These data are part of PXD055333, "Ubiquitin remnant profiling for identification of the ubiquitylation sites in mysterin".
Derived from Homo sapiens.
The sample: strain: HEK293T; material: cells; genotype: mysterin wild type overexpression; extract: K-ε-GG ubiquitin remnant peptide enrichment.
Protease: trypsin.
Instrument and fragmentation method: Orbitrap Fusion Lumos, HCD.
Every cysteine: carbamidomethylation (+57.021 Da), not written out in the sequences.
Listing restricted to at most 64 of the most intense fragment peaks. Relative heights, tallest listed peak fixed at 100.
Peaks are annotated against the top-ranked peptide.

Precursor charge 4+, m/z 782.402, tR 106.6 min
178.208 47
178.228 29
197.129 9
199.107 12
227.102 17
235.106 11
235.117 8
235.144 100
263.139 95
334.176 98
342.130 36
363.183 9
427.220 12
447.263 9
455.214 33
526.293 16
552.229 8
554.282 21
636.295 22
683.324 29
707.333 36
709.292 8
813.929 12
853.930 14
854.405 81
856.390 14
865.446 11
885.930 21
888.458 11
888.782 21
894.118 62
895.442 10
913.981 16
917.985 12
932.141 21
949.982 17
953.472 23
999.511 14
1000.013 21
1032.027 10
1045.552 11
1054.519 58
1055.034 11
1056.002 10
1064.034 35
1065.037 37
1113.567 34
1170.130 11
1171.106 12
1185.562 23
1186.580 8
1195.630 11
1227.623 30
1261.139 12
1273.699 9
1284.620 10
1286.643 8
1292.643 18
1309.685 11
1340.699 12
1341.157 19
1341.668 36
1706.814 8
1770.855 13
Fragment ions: 199.107: PE-CO internal; 227.102: PE internal; 235.106: YA internal; 235.144: a2; 263.139: b2; 334.176: b3; 342.130: PED internal; 363.183: y3; 447.263: b4; 455.214: LPED internal; 554.282: PEDLV internal; 636.295: y5; 683.324: PEDLVE internal; 707.333: y6; 853.930: y14-CH4SO++; 854.405: y7; 885.930: y14++; 894.118: y22+++; 917.985: y15-CH4SO++; 949.982: y15++; 953.472: y8; 999.511: y16++; 1000.013: y16++ M+1; 1054.519: y9; 1055.034: y17-H2O++; 1064.034: y17++; 1113.567: y18++; 1185.562: y10; 1195.630: y20-CH4SO++; 1227.623: y20++; 1284.620: y11; 1770.855: y14
Peptide matches:
1) VYALPEDLVEVKPK(gg)M(ox)VMTVFACLMGR | 95%
Intensity explained: 68% | Bonds covered: 17 of 25 | Protein's organism: Homo sapiens | Order not shown by the fragments: V1-Y2, P5-E6, D7-L8, P13-M15, C22-L23, M24-R26